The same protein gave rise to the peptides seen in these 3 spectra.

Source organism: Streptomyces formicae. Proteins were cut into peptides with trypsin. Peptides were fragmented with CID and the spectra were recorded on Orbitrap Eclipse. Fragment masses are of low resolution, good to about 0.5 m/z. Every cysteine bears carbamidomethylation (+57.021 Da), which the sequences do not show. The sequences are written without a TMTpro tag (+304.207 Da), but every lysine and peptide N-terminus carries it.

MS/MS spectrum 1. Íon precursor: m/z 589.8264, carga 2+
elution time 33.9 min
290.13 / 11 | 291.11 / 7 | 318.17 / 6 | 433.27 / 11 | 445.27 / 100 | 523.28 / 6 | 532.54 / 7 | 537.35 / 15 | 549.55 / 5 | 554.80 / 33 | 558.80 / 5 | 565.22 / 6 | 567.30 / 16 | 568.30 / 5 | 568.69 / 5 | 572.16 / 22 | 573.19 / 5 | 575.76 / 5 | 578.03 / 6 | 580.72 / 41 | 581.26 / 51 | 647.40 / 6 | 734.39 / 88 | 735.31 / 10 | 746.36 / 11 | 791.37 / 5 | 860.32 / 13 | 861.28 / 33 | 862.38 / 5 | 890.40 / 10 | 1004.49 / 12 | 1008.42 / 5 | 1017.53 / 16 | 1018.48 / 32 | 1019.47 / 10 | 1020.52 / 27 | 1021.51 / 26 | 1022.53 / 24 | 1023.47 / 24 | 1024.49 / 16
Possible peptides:
* QVSDGVNR 99%
Annotation: 445.27 (y4); 734.39 (b4); 581.26 (prec-H2O++); 1004.49 (b7); 433.27 (b1); 746.36 (y7); 735.31 (b4 iso1); 890.40 (b6); 647.40 (y6); 791.37 (b5)

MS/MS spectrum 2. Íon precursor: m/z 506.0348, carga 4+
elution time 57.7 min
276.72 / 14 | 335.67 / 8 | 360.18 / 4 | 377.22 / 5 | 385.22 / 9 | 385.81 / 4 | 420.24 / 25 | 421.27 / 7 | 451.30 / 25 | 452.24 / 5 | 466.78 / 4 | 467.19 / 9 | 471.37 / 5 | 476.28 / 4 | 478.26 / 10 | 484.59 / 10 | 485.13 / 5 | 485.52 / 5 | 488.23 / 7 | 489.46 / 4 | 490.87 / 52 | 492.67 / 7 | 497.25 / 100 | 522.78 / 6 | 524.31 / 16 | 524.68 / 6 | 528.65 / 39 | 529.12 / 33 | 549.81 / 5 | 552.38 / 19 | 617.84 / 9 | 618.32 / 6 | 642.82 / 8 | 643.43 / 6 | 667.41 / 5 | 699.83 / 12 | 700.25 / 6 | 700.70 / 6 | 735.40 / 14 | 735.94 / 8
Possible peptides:
* DLHVTVEADNATK 99%
Annotation: 497.25 (y11+++); 451.30 (y1); 420.24 (b1); 552.38 (y2); 735.40 (b11++); 276.72 (y2++); 699.83 (b10++); 617.84 (y9-H2O++); 385.22 (b4++); 642.82 (b9++); 335.67 (b3++); 421.27 (b1 iso1); 452.24 (y1 iso1); 549.81 (b7++)

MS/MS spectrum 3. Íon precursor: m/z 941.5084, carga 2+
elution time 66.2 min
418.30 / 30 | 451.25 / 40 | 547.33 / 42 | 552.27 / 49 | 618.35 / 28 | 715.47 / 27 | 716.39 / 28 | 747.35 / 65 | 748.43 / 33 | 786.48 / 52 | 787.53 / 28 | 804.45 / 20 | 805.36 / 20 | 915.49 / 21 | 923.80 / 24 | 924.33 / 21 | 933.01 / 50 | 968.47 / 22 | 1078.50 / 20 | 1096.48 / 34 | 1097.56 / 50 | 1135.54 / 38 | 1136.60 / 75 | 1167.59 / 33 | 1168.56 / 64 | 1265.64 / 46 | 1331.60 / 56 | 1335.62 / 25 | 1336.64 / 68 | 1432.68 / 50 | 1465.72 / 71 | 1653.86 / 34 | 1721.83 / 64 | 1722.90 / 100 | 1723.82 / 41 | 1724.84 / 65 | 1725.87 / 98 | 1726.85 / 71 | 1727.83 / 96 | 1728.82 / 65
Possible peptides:
* LEAEGYEAYTK 99%
Annotation: 747.35 (b4); 786.48 (y4); 552.27 (y2); 547.33 (b2); 451.25 (y1); 1135.54 (y7); 1096.48 (b7); 748.43 (b4 iso1); 1167.59 (b8); 418.30 (b1); 618.35 (b3); 787.53 (y4 iso1); 715.47 (y3); 1335.62 (y9); 915.49 (y5); 1078.50 (y6); 804.45 (b5)

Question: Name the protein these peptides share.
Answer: Iron-sulfur cluster assembly ATPase protein SufC (KY5_1843c, A0A291Q538).

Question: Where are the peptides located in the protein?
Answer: DLHVTVEADNATK (8-20), QVSDGVNR (185-192), LEAEGYEAYTK (239-249).

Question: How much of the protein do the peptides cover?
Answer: The peptides cover 32 of the 254 residues, i.e. 13%.